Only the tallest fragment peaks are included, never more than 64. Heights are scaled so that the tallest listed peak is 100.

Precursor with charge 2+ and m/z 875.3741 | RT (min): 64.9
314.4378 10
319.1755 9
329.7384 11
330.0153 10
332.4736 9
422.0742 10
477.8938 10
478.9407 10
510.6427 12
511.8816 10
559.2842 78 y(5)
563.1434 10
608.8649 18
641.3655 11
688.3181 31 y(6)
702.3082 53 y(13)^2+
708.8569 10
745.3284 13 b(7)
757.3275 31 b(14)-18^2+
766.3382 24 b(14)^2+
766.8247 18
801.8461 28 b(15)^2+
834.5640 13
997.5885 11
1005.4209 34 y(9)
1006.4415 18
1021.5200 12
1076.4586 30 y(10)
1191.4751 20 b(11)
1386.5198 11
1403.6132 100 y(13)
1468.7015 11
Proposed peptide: SMQPTEAMGEEPSRAE
Certainty: fairly confident, 90%
Could also be: none in contention
Bonds covered: 7 of 15
From protein: Intercellular adhesion molecule 3 (ICAM3, P32942)
Organism: Homo sapiens
Neutral mass: 1748.734 Da

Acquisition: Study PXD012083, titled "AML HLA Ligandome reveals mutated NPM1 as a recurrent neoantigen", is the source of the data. Species sampled: Homo sapiens. Sample details: material: peripheral blood mononuclear cells; clinical group: acute myeloid leukemia; extract: HLA-bound peptides (immunoprecipitation). The spectra come from peptides that were not subjected to protease digestion. The peptide ions were fragmented by CID.